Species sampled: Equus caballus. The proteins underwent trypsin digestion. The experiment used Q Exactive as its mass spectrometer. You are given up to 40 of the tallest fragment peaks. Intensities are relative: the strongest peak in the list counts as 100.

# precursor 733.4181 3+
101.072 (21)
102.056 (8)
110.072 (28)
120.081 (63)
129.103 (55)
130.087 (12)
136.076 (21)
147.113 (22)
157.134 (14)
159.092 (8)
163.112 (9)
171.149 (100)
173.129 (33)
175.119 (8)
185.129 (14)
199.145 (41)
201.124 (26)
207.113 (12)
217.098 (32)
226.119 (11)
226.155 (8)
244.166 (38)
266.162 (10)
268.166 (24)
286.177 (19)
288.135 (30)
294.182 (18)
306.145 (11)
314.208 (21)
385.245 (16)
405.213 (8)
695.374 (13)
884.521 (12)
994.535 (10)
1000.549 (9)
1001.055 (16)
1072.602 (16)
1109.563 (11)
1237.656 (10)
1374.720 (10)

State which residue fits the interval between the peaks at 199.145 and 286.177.
The residue mass of serine (S) is 87.032, which matches the gap of 87.032.

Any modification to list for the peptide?
No modification to report.

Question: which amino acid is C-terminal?
Lysine [K].

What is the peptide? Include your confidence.
VVSILAIQHKDWLSGKEFK [very strong]

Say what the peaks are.
147.113 y1 | 294.182 y2 | 695.374 y6 | 994.535 y8 | 1109.563 y9 | 1237.656 y10 | 1374.720 y11 | 1000.549 y17++ | 199.145 b2 | 286.177 b3 | 129.103 y1-H2O | 130.087 y1-NH3 | 405.213 y3-H2O | 268.166 b3-H2O | 171.149 a2 | 157.134 int(LA-CO) | 173.129 int(SI-CO) | 185.129 int(LA) | 201.124 int(SI) | 266.162 int(HK) | 314.208 int(SIL) | 385.245 int(SILA) | 101.072 imm(Q) | 102.056 imm(E) | 110.072 imm(H) | 120.081 imm(F) | 159.092 imm(W) | 1001.055 y17++ isotope